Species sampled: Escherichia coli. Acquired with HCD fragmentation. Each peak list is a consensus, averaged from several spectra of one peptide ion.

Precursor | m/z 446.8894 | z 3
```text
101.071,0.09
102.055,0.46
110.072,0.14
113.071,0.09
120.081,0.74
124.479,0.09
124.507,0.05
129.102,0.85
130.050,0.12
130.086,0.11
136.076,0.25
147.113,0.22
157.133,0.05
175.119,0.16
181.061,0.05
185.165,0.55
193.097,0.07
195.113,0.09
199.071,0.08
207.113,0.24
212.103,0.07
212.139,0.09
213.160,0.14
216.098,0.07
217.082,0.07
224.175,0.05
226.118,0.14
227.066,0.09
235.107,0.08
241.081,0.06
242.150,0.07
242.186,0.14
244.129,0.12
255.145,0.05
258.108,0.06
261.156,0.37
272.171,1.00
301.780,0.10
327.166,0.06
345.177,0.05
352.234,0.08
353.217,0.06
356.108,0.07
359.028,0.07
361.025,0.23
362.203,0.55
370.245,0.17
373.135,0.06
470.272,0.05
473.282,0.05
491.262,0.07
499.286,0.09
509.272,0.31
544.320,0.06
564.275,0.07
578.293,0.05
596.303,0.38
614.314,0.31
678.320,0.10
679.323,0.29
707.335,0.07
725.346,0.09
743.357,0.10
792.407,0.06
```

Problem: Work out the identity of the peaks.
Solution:
ion	m/z
imm Q	101.071
imm E	102.055
imm F	120.081
y1-H2O	129.102
y1-NH3	130.086
y1	147.113
b2-H2O	224.175
b2	242.186
y2-NH3	244.129
y2	261.156
y3-NH3	345.177
b3-H2O	352.234
b3-NH3	353.217
y3	362.203
b3	370.245
int(QED)	373.135
y4-H2O	491.262
b4	499.286
y4	509.272
y5-H2O	578.293
y5	596.303
b5	614.314
y6-H2O	707.335
y6	725.346
b6	743.357

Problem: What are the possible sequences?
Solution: KLQEDESFTNK (prob. 99%)

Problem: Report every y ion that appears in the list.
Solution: y1, y2, y3, y4, y5 and y6.

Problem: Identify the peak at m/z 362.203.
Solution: You are looking at y3 at m/z 362.203, which corresponds to the last 3 residues (TNK), charge 1+.